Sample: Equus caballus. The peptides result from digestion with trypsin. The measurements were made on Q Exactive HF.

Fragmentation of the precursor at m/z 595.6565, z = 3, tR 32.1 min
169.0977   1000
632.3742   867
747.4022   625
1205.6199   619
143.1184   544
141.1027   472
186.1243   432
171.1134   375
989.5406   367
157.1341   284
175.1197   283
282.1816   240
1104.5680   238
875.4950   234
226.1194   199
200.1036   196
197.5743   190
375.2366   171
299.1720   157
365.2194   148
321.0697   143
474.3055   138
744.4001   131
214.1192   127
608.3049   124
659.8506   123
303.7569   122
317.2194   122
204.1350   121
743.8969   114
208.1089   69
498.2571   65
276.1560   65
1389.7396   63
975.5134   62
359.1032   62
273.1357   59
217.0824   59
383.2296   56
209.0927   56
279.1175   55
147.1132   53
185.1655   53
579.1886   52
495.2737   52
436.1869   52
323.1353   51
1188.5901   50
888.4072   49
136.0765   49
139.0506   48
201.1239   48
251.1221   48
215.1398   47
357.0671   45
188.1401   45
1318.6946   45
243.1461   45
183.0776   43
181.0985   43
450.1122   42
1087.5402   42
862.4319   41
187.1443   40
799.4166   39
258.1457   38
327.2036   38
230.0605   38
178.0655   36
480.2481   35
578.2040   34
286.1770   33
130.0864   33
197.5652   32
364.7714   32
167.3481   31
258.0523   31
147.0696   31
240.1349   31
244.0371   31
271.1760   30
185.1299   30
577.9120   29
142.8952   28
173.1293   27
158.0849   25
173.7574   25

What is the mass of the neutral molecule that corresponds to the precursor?
1783.948 Da; that is (m/z − 1.00728) times 3.

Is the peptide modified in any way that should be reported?
No modifications to list.

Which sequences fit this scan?
VAQPAITDNKDGTVTVR (confident, 99%)

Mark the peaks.
* 141.1027 = internal PA-CO
* 143.1184 = a(2)
* 157.1341 = internal AI-CO
* 169.0977 = internal PA
* 171.1134 = b(2)
* 173.1293 = internal TV-CO
* 175.1197 = y(1)
* 185.1299 = internal AI
* 187.1443 = internal IT-CO
* 200.1036 = internal AQ
* 201.1239 = internal TV
* 215.1398 = internal IT
* 217.0824 = internal TD
* 226.1194 = internal QP
* 240.1349 = internal GTV-H2O
* 243.1461 = internal NK
* 258.1457 = internal GTV
* 271.1760 = a(3)
* 282.1816 = internal PAI
* 286.1770 = internal AIT
* 299.1720 = b(3)
* 375.2366 = y(3)
* 383.2296 = internal PAIT
* 474.3055 = y(4)
* 495.2737 = y(9)^2
* 498.2571 = internal PAITD
* 632.3742 = y(6)
* 659.8506 = y(12)^2
* 743.8969 = y(14)^2
* 744.4001 = y(14)^2 iso1
* 747.4022 = y(7)
* 799.4166 = y(15)-NH3^2
* 875.4950 = y(8)
* 989.5406 = y(9)
* 1087.5402 = y(10)-NH3
* 1104.5680 = y(10)
* 1188.5901 = y(11)-NH3
* 1205.6199 = y(11)
* 1318.6946 = y(12)
* 1389.7396 = y(13)

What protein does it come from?
Filamin A (FLNA, F7BH02), residues 1815 to 1831.